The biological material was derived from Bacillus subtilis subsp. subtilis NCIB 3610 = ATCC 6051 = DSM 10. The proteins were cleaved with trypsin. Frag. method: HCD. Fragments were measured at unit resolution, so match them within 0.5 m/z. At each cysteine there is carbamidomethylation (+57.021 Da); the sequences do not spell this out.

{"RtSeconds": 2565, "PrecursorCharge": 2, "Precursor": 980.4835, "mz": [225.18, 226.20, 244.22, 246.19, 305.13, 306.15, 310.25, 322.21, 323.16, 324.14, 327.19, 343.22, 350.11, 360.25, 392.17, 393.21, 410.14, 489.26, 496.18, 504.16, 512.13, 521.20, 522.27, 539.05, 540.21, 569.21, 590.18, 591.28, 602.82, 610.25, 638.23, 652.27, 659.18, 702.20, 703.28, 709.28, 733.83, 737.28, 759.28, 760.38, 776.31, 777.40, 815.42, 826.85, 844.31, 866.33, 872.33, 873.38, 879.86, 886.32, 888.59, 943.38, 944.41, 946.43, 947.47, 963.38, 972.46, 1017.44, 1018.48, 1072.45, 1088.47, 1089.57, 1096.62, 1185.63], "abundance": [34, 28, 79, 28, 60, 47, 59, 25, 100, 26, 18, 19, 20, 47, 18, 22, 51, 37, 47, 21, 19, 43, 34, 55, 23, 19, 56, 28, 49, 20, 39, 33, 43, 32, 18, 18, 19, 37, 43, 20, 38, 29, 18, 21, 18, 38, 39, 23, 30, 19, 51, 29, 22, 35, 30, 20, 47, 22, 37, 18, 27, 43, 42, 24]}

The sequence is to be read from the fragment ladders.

The precursor m/z of 980.4835 at charge 2+ translates to a neutral mass of 1958.952 Da.

y series, reading in from the C-terminus, initial value water plus a proton (19.018):
y2 246.19: +227.17 = perhaps A + R, or K/Q + V, or L/I + N (order unknown)
y3 360.25: +114.06 = N
y4 489.26: +129.01 = E
y5 590.18: +100.92 = T
y6 776.31: +186.13 = W
y8 946.43: +170.12 = perhaps A + V, or G + L/I (order unknown)
y9 1017.44: +71.01 = A
y10 1088.47: +71.03 = A
How far from the last y ion to MH+? 871.49 = a gap, not read here

The b series is read from the N-terminus and starts from a proton (1.007):
b ion 323.16: +322.15 = a gap, not read here
b ion 410.14: +86.98 = S
b ion 539.05: +128.91 = E
b ion 702.20: +163.15 = Y
b ion 759.28: +57.08 = G
b ion 872.33: +113.05 = L/I
b ion 943.38: +71.05 = A

These steps get as far as {322.15}SEYGLAA{170.12}WTEN{227.17}, leaving the gaps open. Each L may be isoleucine.

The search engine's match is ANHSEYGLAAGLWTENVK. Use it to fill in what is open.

322.15 = ANH (calculated 322.139)
170.12 = GL (calculated 170.106)
227.17 = VK (calculated 227.163)
Calculated mass 1958.949 Da; observed 1958.952 Da.

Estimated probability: 0.99
Assigned peaks:
| m/z | ion |
|---|---|
| 246.19 | y2 |
| 305.13 | b3-H2O |
| 323.16 | b3 |
| 360.25 | y3 |
| 392.17 | b4-H2O |
| 393.21 | b4-NH3 |
| 410.14 | b4 |
| 489.26 | y4 |
| 521.20 | b5-H2O |
| 539.05 | b5 |
| 540.21 | b5 iso1 |
| 590.18 | y5 |
| 591.28 | y5 iso1 |
| 702.20 | b6 |
| 703.28 | b6 iso1 |
| 759.28 | b7 |
| 760.38 | b7 iso1 |
| 776.31 | y6 |
| 844.31 | a8 |
| 872.33 | b8 |
| 873.38 | b8 iso1 |
| 943.38 | b9 |
| 944.41 | b9 iso1 |
| 946.43 | y8 |
| 1017.44 | y9 |
| 1088.47 | y10 |